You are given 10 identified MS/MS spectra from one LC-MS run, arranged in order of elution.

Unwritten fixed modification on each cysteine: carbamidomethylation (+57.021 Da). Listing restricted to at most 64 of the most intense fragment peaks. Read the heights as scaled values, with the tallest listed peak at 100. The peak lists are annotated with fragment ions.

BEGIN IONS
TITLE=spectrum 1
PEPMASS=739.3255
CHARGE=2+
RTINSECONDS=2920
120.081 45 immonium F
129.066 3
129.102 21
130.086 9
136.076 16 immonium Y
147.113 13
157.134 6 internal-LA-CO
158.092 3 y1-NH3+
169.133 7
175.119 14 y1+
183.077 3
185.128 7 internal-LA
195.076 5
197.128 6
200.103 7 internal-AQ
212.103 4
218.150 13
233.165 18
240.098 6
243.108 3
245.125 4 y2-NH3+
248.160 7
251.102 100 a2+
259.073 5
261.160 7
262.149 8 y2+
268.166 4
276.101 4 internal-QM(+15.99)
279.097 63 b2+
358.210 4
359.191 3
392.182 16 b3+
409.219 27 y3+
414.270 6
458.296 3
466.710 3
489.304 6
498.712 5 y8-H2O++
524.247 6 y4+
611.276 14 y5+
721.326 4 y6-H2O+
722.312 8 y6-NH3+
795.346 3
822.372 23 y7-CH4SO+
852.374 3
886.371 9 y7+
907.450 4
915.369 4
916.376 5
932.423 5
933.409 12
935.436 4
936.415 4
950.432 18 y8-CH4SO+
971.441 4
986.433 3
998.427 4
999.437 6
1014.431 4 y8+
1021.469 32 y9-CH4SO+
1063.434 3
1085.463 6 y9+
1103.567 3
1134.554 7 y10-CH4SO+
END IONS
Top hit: DYLAQM(+15.99)QSDFSR as its M+1 isotope (confidence 0.99)
Modifications: oxidation on M6
Calculated mass: 1475.6351 Da
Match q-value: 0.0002
Taxon: Treponema denticola
Order taken from the database: D1-Y2, M6-Q7

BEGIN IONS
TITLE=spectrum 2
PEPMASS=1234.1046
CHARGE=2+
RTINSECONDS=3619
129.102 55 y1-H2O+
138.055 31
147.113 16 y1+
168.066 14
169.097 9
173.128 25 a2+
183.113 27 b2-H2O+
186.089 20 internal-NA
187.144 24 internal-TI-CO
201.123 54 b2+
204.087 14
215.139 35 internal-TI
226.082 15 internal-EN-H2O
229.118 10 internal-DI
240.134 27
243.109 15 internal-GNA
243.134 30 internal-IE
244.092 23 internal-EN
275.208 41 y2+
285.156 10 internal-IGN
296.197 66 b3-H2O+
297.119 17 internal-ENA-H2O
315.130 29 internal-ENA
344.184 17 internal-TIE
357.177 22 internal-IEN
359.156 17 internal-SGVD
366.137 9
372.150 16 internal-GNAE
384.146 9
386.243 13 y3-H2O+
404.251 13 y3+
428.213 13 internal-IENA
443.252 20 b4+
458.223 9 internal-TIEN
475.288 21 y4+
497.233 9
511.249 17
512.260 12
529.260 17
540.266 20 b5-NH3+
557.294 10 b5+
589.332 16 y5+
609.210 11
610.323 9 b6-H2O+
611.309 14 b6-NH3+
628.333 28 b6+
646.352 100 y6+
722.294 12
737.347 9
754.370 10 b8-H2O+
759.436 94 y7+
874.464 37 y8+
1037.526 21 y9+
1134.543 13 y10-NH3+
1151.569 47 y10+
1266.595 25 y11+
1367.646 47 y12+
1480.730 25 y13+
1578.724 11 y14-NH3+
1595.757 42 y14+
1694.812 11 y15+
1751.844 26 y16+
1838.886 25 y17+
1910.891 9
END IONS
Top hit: VTIENASGVDITDNYDIGNAEKK as its M+1 isotope (confidence 0.99)
Modifications: none
Calculated mass: 2465.1922 Da
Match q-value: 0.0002
Taxon: Treponema denticola
Order taken from the database: V1-T2, I3-E4

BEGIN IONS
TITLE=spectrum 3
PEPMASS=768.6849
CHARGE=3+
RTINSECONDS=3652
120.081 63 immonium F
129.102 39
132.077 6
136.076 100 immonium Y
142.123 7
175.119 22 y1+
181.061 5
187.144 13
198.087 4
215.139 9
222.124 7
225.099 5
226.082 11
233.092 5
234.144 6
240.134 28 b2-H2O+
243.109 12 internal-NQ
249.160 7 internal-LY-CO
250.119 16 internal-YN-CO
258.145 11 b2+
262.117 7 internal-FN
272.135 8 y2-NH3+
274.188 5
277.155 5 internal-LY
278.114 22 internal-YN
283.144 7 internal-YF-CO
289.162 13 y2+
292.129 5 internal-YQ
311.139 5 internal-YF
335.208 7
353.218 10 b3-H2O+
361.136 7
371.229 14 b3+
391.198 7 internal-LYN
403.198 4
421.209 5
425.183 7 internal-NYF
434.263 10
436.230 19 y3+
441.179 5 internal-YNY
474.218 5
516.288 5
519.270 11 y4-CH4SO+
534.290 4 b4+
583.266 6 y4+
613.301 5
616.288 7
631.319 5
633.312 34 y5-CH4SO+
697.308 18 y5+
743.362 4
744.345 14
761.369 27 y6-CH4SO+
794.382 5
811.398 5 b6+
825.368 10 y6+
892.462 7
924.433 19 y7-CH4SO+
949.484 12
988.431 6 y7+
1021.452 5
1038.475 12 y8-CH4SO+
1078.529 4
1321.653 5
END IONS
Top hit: EKLYNYFNQNYQNM(+15.99)FNR as its M+2 isotope (confidence 0.98)
Modifications: oxidation on M14
Calculated mass: 2301.0273 Da
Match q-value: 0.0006
Taxon: Treponema denticola
Order taken from the database: E1-K2, N5-Y6, F7-N10

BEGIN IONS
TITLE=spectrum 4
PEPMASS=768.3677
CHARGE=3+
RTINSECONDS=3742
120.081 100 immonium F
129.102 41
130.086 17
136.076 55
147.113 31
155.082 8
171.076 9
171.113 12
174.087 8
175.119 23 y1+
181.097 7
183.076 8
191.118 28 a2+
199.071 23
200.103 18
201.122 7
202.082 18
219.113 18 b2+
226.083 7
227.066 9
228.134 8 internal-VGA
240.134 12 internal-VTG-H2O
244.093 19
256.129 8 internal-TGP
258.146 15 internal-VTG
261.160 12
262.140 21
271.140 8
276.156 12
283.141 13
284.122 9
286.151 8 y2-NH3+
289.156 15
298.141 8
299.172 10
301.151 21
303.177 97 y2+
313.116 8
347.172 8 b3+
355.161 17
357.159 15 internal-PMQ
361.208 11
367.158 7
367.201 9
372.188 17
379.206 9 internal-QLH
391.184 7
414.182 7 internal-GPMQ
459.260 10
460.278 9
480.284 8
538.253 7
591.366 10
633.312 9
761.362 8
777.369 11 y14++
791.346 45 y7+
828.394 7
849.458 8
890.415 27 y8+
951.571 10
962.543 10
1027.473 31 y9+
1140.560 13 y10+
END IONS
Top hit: FAQDSVTGPMQLHVGANMDQR as its M+1 isotope (confidence 0.90)
Modifications: none
Calculated mass: 2301.0630 Da
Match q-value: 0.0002
Taxon: Treponema denticola
Order taken from the database: F1-A2, D4-T7, G8-Q11, G15-D19

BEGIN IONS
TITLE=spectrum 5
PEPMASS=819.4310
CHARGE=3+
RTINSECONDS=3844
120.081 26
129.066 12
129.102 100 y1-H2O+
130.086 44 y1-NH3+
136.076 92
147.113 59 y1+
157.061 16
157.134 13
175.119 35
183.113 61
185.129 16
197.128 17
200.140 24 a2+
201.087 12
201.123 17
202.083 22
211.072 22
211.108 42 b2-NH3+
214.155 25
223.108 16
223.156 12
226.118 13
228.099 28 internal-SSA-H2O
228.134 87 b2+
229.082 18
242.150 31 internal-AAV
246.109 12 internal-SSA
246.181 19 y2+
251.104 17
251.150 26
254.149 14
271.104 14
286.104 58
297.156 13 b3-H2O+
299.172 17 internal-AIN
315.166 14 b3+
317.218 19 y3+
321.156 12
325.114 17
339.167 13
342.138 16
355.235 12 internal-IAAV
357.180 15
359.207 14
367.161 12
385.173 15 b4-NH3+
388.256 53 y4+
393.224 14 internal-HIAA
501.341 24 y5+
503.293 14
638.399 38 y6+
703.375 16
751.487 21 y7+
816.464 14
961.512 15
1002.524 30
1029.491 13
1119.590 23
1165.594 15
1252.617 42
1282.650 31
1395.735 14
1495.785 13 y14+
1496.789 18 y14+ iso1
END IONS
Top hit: LNSSAINMKDEEGNSLLHIAAVK as its M+2 isotope (confidence 0.90)
Modifications: none
Calculated mass: 2453.2584 Da
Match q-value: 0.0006
Taxon: Treponema denticola
Order taken from the database: L1-N2, S4-K9, D10-L16

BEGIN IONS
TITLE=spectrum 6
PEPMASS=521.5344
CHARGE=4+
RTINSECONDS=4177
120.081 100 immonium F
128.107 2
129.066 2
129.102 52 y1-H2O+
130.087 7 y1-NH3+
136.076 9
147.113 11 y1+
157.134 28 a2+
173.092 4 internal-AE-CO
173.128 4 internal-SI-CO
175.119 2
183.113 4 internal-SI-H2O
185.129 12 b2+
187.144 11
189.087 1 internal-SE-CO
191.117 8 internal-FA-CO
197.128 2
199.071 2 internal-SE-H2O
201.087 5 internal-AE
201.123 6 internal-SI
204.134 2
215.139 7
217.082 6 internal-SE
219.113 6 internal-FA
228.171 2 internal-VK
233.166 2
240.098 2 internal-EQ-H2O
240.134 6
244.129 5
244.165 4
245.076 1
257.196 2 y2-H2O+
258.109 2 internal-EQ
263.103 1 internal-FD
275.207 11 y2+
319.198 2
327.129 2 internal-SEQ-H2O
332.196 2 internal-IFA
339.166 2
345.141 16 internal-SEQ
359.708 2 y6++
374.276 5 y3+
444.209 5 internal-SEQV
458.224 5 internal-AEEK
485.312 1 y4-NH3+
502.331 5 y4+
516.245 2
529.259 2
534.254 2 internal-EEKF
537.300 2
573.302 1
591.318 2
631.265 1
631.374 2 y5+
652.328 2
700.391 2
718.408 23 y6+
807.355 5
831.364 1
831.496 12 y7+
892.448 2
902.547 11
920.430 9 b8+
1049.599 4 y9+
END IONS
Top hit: LAEEKFDSIFALSEQVKK as its M+1 isotope (confidence 0.99)
Modifications: none
Calculated mass: 2081.1045 Da
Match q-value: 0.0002
Taxon: Treponema denticola
Order taken from the database: L1-A2, E3-S8, F10-A11

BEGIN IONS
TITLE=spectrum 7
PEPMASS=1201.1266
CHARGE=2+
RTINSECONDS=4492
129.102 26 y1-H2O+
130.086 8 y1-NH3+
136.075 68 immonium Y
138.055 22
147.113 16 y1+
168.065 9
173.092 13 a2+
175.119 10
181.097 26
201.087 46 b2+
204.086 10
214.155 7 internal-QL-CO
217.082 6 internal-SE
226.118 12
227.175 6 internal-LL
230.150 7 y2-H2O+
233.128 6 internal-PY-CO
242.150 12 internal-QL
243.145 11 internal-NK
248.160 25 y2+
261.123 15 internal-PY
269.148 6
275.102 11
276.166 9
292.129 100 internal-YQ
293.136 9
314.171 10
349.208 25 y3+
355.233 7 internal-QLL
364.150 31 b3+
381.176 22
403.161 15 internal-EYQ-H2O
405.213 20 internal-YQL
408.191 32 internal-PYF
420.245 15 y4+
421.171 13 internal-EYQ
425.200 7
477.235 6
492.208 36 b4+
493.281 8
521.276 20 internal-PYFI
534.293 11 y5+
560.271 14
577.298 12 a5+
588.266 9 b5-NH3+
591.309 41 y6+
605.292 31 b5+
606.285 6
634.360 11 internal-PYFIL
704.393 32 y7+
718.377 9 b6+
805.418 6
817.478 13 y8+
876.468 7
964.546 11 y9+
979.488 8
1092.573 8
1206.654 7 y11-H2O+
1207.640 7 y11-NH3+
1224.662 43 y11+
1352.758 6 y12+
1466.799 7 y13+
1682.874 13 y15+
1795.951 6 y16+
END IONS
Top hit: AEYQLLSENKPYFILGNATTK as its M+1 isotope (confidence 0.99)
Modifications: none
Calculated mass: 2399.2373 Da
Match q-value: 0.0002
Taxon: Treponema denticola
Order taken from the database: A1-E2, S7-E8, P11-Y12

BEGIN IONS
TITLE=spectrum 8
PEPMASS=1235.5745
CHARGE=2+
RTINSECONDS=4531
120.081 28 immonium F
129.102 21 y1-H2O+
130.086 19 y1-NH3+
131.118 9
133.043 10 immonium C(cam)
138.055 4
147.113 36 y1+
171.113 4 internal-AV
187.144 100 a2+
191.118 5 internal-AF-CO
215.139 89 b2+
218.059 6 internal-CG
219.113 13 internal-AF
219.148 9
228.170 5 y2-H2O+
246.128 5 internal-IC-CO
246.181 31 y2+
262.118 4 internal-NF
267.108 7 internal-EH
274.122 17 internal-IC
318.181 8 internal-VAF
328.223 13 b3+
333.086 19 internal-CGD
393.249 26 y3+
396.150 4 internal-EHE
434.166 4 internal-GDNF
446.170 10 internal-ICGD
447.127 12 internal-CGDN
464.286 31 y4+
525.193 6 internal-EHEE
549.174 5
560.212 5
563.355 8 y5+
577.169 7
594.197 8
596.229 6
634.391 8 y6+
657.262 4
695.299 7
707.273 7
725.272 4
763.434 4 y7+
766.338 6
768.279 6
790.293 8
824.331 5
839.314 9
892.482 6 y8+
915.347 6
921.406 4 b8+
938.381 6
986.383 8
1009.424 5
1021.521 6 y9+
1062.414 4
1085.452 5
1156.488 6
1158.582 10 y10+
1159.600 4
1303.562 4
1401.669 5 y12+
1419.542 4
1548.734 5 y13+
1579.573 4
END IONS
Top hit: TIICGDNFFNEHEEEAVAFVK as its M+1 isotope (confidence 0.99)
Modifications: only the fixed ones
Calculated mass: 2468.1318 Da
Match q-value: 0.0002
Taxon: Treponema denticola
Order taken from the database: T1-I2, C4-F8, N10-E11

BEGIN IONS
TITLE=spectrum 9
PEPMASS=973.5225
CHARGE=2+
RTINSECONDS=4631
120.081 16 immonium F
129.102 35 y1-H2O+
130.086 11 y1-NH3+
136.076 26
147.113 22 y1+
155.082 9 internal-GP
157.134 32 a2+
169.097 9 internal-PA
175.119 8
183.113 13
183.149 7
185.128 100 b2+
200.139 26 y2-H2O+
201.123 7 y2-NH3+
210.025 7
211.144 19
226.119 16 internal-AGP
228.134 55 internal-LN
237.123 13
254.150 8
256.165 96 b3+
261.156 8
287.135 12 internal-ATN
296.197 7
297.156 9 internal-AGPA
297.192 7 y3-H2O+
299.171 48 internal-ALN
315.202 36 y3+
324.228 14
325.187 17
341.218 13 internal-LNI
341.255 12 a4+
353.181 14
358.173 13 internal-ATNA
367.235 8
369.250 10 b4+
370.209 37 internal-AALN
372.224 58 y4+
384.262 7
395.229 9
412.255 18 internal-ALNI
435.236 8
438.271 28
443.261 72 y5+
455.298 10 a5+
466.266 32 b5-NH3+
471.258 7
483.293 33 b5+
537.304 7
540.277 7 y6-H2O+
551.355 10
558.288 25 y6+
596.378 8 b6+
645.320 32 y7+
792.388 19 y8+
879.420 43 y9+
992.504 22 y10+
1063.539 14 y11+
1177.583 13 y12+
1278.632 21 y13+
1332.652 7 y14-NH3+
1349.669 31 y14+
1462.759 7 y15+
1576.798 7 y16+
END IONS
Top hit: IAALNIATNALSFSDAGPAK as its M+1 isotope (confidence 0.99)
Modifications: none
Calculated mass: 1944.0316 Da
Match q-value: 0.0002
Taxon: Treponema denticola
Order taken from the database: I1-A2, P18-A19

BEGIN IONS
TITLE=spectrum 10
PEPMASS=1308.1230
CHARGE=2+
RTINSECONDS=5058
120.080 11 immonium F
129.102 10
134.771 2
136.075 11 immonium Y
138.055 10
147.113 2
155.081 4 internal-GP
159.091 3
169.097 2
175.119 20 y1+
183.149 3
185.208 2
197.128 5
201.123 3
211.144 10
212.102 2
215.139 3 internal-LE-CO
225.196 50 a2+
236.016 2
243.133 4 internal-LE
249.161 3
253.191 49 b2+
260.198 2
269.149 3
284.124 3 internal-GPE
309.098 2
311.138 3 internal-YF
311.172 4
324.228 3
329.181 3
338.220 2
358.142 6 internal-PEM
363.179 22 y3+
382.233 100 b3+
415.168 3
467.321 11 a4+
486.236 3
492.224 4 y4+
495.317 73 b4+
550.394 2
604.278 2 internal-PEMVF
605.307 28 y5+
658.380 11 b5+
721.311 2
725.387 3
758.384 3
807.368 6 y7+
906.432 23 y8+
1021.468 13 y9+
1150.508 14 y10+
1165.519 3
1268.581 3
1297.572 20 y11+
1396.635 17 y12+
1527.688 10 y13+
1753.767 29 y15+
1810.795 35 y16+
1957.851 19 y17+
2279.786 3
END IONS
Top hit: (+26.02)-LLELYFGPEMVFEDVSDLEGMR (confidence 0.90)
Modifications: an acetaldehyde adduct on the N-terminus
Calculated mass: 2614.2335 Da
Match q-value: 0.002
Taxon: Treponema denticola
Order taken from the database: L1-L2, P8-E9, S16-D17, G20-M21

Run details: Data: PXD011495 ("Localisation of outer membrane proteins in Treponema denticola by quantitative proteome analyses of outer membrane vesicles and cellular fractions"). Sample origin: Treponema denticola ATCC 35405. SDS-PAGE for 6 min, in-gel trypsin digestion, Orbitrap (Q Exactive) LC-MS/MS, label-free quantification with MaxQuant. Sample conditions: strain: ATCC 35405. Proteins were cut into peptides with trypsin. Note that the instrument was Q Exactive.